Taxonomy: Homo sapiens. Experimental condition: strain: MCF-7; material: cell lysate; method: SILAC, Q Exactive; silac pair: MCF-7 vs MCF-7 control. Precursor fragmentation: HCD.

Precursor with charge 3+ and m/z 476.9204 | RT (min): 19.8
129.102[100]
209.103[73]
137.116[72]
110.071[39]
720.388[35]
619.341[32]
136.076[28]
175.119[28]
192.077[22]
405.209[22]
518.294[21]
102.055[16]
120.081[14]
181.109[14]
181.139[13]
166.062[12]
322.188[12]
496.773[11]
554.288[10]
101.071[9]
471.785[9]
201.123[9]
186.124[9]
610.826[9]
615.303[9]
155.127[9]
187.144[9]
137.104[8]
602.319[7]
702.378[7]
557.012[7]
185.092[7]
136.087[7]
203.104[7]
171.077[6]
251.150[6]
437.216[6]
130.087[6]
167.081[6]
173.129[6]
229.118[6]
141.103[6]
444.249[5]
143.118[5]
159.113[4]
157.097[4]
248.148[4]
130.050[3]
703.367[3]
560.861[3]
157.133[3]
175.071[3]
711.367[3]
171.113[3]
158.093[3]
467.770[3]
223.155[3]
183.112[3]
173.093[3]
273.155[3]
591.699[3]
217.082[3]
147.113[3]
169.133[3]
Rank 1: AHIDSGKTTLTER [firm, 99%]
Elemental formula: C59H101N19O22
Matched intensity: 49%
Bonds covered: 8 of 12
Protein match: Elongation factor G, mitochondrial (GFM1, Q96RP9)
Residues: 53-65
Taxon: Homo sapiens
Order not shown by the fragments: A1-H2, S5-K7, T11-E12
Assigned peaks: imm. E at 102.055; imm. H at 110.071; y1-NH3 at 158.093; y1 at 175.119; a2 at 181.109; int TT-H2O at 185.092; int GK at 186.124; int ID-CO at 201.123; int TT at 203.104; b2 at 209.103; int HI-CO at 223.155; int ID at 229.118; int HI at 251.150; int SGK at 273.155; b3 at 322.188; y3 at 405.209; b4 at 437.216; y8-H2O^2 at 444.249; y9^2 at 496.773; y4 at 518.294; y10^2 at 554.288; y5-NH3 at 602.319; y11^2 at 610.826; y5 at 619.341; y6-H2O at 702.378; y6-NH3 at 703.367; y6 at 720.388